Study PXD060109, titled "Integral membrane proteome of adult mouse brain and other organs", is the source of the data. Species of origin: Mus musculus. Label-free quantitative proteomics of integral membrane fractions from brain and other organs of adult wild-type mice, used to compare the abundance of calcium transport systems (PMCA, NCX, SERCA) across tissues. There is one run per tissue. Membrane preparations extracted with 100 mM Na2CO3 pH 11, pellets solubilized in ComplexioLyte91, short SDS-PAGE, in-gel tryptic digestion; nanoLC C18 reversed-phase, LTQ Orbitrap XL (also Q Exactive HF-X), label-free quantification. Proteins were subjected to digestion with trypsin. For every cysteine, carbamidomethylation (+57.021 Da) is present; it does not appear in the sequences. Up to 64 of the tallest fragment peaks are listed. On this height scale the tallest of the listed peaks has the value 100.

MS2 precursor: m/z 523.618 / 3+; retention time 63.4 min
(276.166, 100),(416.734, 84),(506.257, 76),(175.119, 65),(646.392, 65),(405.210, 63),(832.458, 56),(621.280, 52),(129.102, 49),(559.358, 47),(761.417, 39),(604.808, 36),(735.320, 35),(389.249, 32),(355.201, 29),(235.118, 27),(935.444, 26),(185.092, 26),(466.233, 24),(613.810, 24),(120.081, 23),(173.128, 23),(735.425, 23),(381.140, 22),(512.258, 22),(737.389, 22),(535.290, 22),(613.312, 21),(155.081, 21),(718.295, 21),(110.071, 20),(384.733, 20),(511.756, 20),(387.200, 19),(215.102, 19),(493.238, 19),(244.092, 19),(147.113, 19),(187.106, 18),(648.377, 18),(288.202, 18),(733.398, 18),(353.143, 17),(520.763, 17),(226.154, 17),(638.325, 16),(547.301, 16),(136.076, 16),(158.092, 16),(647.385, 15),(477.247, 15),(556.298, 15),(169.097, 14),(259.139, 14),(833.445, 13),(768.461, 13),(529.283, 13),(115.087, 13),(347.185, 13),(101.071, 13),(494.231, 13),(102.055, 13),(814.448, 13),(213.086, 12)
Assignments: 110.071 immonium H | 158.092 y1-NH3 | 175.119 y1 | 288.202 y2 | 389.249 y3 | 416.734 y8^2 | 559.358 y5 | 638.325 b6 | 646.392 y6 | 737.389 b7 | 761.417 y7 | 814.448 y8-H2O | 832.458 y8
Leading candidate: KHLSDGVADSGLTLR, 99%
Calculated mass: 1567.8318 Da
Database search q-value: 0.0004
From protein: Mitochondrial Rho GTPase 1 (Rhot1, Q8BG51)
Residues: 248-262
Protein's organism: Mus musculus
Observed mass: 1567.832 Da